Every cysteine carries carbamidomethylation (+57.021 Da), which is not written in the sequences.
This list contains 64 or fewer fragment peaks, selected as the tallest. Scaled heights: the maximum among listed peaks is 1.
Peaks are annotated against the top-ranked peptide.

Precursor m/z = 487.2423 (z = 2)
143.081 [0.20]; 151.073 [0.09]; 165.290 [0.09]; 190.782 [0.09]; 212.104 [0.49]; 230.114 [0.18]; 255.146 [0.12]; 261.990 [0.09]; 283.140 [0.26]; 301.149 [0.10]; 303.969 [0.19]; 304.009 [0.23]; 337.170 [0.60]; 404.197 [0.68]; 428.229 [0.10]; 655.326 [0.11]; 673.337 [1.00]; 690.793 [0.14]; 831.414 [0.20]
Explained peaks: 143.081 -> b(2) | 212.104 -> b(3)-18 | 230.114 -> b(3) | 283.140 -> b(4)-18 | 301.149 -> b(4) | 337.170 -> y(6)^2+ | 404.197 -> y(3) | 655.326 -> y(6)-18 | 673.337 -> y(6) | 831.414 -> y(8)
Best match: AASAPATPCK
Confidence: highly likely, 90%
Elemental formula: C40H68N12O14S; Mass error: +0.2 ppm; Intensity explained: 77%; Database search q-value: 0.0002; From protein: Uncharacterized protein cngb1a isoform X1 (cngb1a, A0A8M3AS70); Species: Danio rerio; Measured neutral mass: 972.470 Da; Residues the ladder does not order: P5-T7, P8-K10

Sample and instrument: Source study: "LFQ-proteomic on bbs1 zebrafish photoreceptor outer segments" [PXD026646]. The biological source of the sample is Danio rerio. Sample details: material: photoreceptor outer segments (retina); genotype: bbs1 knockout; time: adult, 5 months; extract: sucrose gradient enriched outer segments. Cleavage enzyme: trypsin. Acquired on Q Exactive HF with HCD.